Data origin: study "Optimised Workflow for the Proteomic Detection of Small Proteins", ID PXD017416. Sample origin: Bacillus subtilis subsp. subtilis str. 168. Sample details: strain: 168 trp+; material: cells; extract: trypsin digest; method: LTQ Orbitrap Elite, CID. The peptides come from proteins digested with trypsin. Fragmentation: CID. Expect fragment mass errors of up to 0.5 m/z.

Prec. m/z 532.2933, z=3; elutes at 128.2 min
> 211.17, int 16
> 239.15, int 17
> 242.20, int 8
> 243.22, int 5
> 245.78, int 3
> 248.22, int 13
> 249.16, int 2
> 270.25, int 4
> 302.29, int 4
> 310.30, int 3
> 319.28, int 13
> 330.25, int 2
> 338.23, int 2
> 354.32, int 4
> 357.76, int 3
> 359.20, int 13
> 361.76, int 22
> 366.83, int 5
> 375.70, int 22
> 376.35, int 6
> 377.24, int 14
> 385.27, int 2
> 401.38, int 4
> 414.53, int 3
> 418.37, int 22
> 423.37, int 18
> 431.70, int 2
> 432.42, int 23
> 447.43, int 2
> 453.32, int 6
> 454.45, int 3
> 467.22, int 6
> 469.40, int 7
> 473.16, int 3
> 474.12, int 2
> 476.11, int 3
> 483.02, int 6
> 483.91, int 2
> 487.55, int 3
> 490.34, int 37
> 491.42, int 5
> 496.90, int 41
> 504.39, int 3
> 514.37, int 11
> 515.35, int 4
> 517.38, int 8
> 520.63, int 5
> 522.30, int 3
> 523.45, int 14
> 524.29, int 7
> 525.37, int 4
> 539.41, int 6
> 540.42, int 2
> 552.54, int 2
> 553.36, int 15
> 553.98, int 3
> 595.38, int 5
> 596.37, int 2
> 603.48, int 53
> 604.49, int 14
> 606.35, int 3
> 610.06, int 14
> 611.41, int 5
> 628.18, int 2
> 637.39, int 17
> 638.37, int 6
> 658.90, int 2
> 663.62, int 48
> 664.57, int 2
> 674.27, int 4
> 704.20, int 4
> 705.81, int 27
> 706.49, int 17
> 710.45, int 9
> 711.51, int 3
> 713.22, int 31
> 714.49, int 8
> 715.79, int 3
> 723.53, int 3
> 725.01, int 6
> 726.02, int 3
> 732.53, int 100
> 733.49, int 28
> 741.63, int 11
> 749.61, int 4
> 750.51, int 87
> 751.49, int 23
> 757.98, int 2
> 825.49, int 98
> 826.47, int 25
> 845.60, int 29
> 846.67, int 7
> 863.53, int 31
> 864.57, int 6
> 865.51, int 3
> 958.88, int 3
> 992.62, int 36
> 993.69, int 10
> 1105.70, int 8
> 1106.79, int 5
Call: [+57.0215]-LVDHDIIEILETK, 0.65
Measured neutral mass: 1593.858 Da
Annotated peaks: 242.20 a2 | 248.22 y2 | 270.25 b2 | 319.28 b5^2 | 359.20 y3-H2O | 375.70 b6^2 | 377.24 y3 | 385.27 b3 | 423.37 y7^2 or b7-H2O^2 | 432.42 b7^2 | 490.34 y4 | 491.42 y4 13C | 496.90 b8^2 | 504.39 b4-H2O | 522.30 b4 | 553.36 b9^2 | 603.48 y5 | 604.49 y5 13C | 610.06 b10^2 | 637.39 b5 | 638.37 b5 13C | 663.62 y11^2 | 713.22 y12^2 | 714.49 y6-H2O | 725.01 b12^2 | 732.53 y6 | 733.49 y6 13C | 750.51 b6 | 751.49 b6 13C | 845.60 y7 | 846.67 y7 13C | 863.53 b7 | 864.57 b7 13C | 992.62 b8 | 993.69 b8 13C | 1105.70 b9 | 1106.79 b9 13C